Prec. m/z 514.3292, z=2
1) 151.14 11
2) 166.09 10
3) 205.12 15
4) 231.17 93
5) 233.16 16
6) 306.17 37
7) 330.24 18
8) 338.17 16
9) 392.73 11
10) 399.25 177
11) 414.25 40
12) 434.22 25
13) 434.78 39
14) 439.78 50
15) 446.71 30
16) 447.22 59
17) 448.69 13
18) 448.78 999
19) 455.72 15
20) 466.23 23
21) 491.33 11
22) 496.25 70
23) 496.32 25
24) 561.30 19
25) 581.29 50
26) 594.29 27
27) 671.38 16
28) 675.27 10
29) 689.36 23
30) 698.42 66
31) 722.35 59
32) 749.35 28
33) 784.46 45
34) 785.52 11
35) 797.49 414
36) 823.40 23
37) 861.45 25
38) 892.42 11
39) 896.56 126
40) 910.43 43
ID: RSLLEVVVL
How sure: 0.50
Not ruled out: RLLESVVVL (0.30)
Annotated peaks for the leading candidate: [(448.78, "b8^2"), (797.49, "b7"), (399.25, "b7^2"), (896.56, "b8"), (231.17, "y2"), (698.42, "b6"), (439.78, "b8-H2O^2"), (330.24, "y3")]

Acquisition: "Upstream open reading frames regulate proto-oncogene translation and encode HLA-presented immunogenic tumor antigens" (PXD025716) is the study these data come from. The origin of the sample is Homo sapiens. Experimental condition: material: CD34-enriched hematopoietic progenitor cells from mobilized blood; clinical group: benign (no hematological malignancy); extract: HLA class I peptides (W6/32 immunoaffinity); method: nano-LC-MS/MS, Orbitrap Fusion Lumos, CID, positive. The peptides under study were measured in the absence of a protease digestion step. Fragmentation by CID.